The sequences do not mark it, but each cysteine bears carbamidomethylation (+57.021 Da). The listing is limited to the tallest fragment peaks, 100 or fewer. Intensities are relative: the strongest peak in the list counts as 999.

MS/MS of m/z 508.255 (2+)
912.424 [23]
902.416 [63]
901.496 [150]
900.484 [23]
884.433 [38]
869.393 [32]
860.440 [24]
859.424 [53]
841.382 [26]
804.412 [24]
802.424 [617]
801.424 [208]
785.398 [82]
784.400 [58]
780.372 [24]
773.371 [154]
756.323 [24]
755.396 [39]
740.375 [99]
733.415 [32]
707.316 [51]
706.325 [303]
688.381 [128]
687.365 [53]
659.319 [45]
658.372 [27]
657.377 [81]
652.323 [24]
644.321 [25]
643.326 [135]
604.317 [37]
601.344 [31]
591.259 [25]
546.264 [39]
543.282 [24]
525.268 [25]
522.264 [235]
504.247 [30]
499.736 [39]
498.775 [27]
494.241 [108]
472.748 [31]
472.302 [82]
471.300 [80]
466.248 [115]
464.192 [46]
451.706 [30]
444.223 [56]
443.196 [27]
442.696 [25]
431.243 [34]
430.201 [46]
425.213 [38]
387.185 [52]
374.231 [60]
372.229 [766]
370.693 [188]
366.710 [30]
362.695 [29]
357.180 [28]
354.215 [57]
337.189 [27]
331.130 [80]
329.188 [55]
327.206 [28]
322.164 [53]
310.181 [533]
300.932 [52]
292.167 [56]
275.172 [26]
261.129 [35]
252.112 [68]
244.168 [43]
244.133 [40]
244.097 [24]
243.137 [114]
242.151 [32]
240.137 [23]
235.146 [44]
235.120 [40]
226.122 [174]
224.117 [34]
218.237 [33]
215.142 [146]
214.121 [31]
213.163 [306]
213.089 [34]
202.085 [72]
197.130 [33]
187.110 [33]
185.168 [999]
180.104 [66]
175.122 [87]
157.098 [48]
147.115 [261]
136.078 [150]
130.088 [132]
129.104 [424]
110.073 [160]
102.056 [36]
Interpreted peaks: 147.115 y_1 +K; 310.181 y_2 +Y; 425.213 y_3 +D; 522.264 y_4 +P; 659.319 y_5 +H; 773.371 y_6 +N; 387.185 y_6++; 902.416 y_7 +E; 451.706 y_7++; 243.137 b_2 +LE; 357.180 b_3 +N; 494.241 b_4 +H; 706.325 b_6 +PD; 869.393 b_7 +Y; 129.104 y_1-H2O; 130.088 y_1-NH3; 292.167 y_2-H2O; 504.247 y_4-H2O; 442.696 y_7-H2O++; 443.196 y_7-NH3++; 215.142 a_2; 329.188 a_3; 466.248 a_4; 499.736 precursor-NH3++; 464.192 int. NHPD; 102.056 Imm-E; 110.073 Imm-H; 136.078 Imm-Y
Peptide: LENHPDYK (99%)
Observed mass: 1014.495 Da
Peptide ends: one end was not made by the enzyme

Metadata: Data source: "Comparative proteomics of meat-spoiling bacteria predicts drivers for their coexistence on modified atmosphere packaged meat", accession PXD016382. Experimental condition: material: bacterial cells; medium: meat simulation medium; time: exponential growth phase. Protease: trypsin. MS instrument: Q Exactive HF-X | fragmentation: HCD.